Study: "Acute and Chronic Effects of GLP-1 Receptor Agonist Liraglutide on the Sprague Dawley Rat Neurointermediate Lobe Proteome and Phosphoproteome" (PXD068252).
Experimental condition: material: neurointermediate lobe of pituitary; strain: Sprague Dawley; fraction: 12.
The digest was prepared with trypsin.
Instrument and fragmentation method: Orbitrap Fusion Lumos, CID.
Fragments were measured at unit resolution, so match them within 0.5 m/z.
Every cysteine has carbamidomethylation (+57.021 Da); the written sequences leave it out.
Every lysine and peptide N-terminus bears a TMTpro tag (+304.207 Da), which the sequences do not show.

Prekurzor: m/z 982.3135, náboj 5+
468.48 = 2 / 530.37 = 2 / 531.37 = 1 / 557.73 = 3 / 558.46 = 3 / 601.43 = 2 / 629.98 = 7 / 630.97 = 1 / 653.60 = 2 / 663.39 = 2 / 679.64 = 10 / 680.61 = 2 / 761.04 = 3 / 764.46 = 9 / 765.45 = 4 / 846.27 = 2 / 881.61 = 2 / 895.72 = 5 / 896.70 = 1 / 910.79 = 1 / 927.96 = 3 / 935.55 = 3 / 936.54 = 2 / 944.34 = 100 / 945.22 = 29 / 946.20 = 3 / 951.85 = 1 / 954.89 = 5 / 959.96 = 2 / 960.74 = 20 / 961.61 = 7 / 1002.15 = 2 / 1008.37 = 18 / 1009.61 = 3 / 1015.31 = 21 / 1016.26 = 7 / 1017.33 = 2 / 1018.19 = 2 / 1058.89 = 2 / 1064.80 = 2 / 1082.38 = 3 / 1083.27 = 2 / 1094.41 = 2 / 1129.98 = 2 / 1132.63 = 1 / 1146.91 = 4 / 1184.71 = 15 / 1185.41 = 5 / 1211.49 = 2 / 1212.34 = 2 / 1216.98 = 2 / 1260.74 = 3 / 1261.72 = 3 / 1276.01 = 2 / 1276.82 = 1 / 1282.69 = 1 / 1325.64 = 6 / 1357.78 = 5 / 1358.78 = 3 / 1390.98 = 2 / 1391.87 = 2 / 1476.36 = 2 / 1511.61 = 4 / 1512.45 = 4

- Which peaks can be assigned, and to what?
    468.48 y5++
  679.64 y9++ or b10++
  764.46 b4
  765.45 b4 iso1
  935.55 y5
  936.54 y5 iso1
  944.34 y11++
  1015.31 y13++
  1184.71 y23+++ or b24+++

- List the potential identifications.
  ETQTPVTAQPKEDEEEEDDVAAPKPPVEPEEEK
Probability correct: 0.99

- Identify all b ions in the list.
  b4.